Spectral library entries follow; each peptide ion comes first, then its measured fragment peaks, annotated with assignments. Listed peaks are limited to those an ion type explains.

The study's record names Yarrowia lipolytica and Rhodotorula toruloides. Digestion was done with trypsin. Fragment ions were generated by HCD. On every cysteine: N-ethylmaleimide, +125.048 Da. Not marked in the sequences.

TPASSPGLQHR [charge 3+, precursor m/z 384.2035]
110.07	7	imm H
141.10	18	int. PA-CO
155.08	6	int. PG
169.10	11	int. PA
171.11	21	a2
175.12	22	y1
199.11	13	b2
212.11	5	y3-NH3^2
312.18	29	y2
343.16	8	int. PASS
345.69	5	y6-NH3^2
350.52	61	y10^3
354.20	100	y6^2
388.71	10	y7-H2O^2
397.72	27	y7^2
423.21	11	y3-NH3
426.20	6	b5-H2O
440.24	47	y3
441.23	13	y8^2
476.75	16	y9^2
497.24	10	int. PASSPG
525.28	6	y10^2
553.32	17	y4
593.32	5	y5-NH3
598.28	6	b7
610.34	40	y5
707.40	55	y6
794.43	11	y7
881.46	17	y8
952.50	10	y9
Estimated probability: 99%

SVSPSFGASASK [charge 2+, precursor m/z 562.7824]
147.11	3	y1
157.10	13	int. SP-CO
159.11	91	a2
185.09	18	int. SP
187.11	57	b2
234.14	4	y2
254.11	2	int. SPS-H2O
272.12	4	int. SPS
274.14	25	b3
305.18	3	y3
368.68	5	y8-H2O^2
377.69	2	y8^2
392.21	7	y4
417.21	3	y9-H2O^2
426.22	90	y9^2
460.73	26	y10-H2O^2
463.25	4	y5
469.73	83	y10^2
520.27	28	y6
547.25	2	int. PSFGAS
553.78	9	precursor-H2O^2
667.34	27	y7
736.36	5	y8-H2O
754.37	46	y8
833.41	4	y9-H2O
851.42	90	y9
920.44	6	y10-H2O
938.46	100	y10
Estimated probability: 99%